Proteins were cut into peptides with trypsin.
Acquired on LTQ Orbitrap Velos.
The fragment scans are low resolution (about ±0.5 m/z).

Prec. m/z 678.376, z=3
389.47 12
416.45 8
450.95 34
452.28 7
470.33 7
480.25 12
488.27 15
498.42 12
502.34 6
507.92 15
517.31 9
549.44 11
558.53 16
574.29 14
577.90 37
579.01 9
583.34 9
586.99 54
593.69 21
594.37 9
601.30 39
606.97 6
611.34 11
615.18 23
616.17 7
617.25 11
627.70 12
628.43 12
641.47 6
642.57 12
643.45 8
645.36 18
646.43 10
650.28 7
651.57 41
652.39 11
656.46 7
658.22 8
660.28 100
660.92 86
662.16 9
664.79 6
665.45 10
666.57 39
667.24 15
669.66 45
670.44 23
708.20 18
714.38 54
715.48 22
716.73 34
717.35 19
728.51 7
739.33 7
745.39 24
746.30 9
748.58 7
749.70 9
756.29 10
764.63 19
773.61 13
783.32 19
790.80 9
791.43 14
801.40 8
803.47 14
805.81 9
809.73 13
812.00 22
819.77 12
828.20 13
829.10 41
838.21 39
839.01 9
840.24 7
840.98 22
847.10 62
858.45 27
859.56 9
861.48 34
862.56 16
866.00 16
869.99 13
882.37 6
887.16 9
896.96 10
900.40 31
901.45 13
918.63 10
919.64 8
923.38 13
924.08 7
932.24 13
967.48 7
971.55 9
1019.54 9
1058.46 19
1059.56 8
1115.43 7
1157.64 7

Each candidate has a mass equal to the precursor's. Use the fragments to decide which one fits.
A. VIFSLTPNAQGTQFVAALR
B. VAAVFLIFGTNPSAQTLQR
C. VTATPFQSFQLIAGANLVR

Option B. Match counts for b and y ions: 2 for A, 23 for B and 6 for C.

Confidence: high, 99%
Assignments: 450.95 [b9-H2O^2+ or y8^2+], 488.27 [b5], 507.92 [y9^2+], 517.31 [y4], 558.53 [y10^2+ or b11-H2O^2+], 583.34 [b6-H2O], 586.99 [y11^2+], 601.30 [b6], 606.97 [b12-H2O^2+], 645.36 [y5], 650.28 [b13-H2O^2+], 660.28 [y12^2+], 714.38 [b7], 715.48 [b7 13C], 716.73 [y13^2+], 773.61 [y14^2+], 803.47 [y7], 847.10 [y15^2+], 861.48 [b8], 862.56 [b8 13C], 866.00 [b17^2+], 882.37 [y8-H2O], 900.40 [y8], 901.45 [y8 13C], 932.24 [y17^2+], 967.48 [y18^2+], 1019.54 [b10], 1115.43 [y10]